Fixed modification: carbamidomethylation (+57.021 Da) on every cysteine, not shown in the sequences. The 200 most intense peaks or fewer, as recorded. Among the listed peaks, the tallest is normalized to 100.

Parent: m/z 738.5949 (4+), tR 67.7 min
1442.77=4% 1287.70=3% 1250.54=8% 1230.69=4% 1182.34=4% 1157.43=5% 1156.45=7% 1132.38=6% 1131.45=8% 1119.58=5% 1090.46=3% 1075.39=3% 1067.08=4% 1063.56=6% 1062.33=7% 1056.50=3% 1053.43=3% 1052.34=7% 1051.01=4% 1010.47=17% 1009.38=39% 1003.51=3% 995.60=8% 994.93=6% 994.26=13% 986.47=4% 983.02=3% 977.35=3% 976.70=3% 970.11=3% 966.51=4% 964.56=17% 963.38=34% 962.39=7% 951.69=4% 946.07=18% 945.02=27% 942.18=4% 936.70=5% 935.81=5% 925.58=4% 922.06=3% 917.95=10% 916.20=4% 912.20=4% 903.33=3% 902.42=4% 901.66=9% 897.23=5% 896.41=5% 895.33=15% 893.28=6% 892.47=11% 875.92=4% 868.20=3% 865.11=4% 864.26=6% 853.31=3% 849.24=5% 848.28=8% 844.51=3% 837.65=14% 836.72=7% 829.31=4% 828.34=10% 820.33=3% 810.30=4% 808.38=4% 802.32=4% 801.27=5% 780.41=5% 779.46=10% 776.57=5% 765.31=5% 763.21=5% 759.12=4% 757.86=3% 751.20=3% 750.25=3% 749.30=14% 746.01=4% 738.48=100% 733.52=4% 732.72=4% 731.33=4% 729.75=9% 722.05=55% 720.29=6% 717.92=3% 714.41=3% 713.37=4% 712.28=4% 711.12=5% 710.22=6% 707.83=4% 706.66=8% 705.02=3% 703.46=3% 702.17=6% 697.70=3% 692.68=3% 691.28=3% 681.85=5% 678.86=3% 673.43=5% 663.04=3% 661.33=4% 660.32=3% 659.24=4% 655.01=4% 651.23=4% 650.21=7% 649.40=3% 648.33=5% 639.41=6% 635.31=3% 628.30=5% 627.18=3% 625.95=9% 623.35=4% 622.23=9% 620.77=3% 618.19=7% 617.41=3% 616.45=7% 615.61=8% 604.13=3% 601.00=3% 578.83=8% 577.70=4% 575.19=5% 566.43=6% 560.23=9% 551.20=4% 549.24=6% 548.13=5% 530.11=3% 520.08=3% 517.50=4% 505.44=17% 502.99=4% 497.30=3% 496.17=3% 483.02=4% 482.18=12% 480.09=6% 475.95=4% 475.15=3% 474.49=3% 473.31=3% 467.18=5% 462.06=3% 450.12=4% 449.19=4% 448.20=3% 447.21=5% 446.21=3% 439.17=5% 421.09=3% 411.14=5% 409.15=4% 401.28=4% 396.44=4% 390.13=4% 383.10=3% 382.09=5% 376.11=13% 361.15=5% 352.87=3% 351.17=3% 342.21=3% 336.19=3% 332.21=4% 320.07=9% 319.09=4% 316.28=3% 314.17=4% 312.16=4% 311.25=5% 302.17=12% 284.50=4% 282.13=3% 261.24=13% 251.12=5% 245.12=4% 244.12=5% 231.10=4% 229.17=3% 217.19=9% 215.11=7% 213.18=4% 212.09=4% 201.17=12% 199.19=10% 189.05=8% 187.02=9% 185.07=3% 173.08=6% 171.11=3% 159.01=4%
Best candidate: LSNRPAFMPSEGRMVSDINNAWGCLE
Chance of being right: 99%
Mods: only the fixed ones | Calculated mass: 2950.3524 Da | Precursor mass error: -0.7 ppm | Source protein: Alpha-actinin-1 (ACTN1, P12814) | Organism: Homo sapiens | Observed mass: 2950.350 Da
Ion assignments: 261.24 [y2]; 963.38 [y8]; 201.17 [b2]; 639.41 [b6]; 1230.69 [b11]; 1287.70 [b12]; 722.05 [b13(2+)]; 837.65 [b15(2+)]; 1052.34 [b19(2+)]; 1009.38 [y18-H2O(2+) or y18-NH3(2+)]; 964.56 [y8 iso1]

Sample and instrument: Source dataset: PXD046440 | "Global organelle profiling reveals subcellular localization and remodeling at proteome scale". Species in the dataset: Homo sapiens and Human coronavirus OC43. Experimental condition: strain: HEK293; material: cells. Cleavage enzyme: trypsin. MS instrument: Orbitrap Fusion Lumos | fragmentation: HCD. Fragment masses are of low resolution, good to about 0.5 m/z.